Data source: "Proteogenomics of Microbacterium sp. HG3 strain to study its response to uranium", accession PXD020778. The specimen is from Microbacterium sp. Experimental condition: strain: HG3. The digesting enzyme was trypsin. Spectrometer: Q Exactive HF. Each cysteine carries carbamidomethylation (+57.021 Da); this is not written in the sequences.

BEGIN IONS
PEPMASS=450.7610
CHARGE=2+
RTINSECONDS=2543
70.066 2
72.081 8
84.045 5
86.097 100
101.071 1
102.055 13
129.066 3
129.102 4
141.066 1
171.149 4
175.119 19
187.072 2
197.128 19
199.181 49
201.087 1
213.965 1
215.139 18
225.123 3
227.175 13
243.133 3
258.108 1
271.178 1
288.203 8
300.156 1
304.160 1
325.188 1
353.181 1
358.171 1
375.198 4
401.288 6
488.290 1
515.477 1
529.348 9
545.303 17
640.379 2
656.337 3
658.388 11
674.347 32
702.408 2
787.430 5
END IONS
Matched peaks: y(1) +R at 175.119; y(2) +E at 304.160; y(3) +A at 375.198; y(5) +GL at 545.303; y(6) +E at 674.347; y(7) +L at 787.430; b(2) +LL at 227.175; y(3)-NH3 at 358.171; y(6)-H2O at 656.337; a(2) at 199.181; int EG at 187.072; int AE at 201.087; int LE-CO at 215.139; int LE-H2O at 225.123; int LE at 243.133; int LEG at 300.156; immonium E-H2O at 84.045; immonium L/I at 86.097; immonium E at 102.055
Assignment: LLEGLAER
Match probability: 0.99
Mods: none | Monoisotopic mass: 899.5076 Da | Precursor mass error: -0.2 ppm | Share of listed intensity explained: 77% | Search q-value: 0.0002 | Stretches of unproven order: G4-L5